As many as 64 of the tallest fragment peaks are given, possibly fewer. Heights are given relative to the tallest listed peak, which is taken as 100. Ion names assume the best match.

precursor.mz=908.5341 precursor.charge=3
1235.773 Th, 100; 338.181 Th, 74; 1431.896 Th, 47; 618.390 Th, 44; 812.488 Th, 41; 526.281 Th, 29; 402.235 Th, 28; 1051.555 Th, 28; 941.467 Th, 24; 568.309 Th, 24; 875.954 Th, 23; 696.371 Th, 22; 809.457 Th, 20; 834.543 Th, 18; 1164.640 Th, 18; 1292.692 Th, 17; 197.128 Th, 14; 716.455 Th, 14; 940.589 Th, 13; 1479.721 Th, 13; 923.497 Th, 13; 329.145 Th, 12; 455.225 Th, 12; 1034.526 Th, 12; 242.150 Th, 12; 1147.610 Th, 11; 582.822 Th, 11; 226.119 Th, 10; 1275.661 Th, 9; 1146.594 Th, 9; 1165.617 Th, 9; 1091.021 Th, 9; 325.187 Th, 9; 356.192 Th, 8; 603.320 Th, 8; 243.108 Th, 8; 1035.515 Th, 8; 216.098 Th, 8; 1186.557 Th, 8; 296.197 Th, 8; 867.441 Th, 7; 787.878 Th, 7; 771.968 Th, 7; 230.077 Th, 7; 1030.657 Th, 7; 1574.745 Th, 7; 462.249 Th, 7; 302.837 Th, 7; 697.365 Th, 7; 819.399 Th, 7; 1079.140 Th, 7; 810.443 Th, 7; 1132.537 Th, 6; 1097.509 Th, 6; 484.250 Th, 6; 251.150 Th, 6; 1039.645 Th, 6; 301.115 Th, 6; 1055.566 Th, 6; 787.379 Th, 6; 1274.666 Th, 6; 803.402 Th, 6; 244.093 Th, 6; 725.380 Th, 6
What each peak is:
- 197.128: PV internal
- 226.119: PQ internal
- 242.150: QI internal
- 243.108: NQ internal
- 296.197: VPV internal
- 325.187: QPV internal
- 356.192: QLN internal
- 402.235: y4
- 455.225: b4
- 484.250: QLNQ internal
- 568.309: b5
- 618.390: y12++
- 696.371: b6
- 716.455: y14++
- 771.968: y15-NH3++
- 809.457: b7
- 812.488: y8
- 923.497: b8
- 940.589: y9
- 1034.526: b9-NH3
- 1039.645: y10
- 1051.555: b9
- 1147.610: b10-NH3
- 1164.640: b10
- 1235.773: y12
- 1275.661: b11-NH3
- 1292.692: b11
- 1431.896: y14
Best hit: TPQQIQLNQLQPVPVVKPTVLPGTK (moderate, 80%) or PTQQIQLNQLQPVPVVKPTVLPGTK (very weak, 20%)

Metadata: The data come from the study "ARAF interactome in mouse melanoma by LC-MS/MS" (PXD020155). Species sampled: Mus musculus. The peptides result from digestion with trypsin. Spectra were acquired by HCD fragmentation; the instrument was Q Exactive HF-X.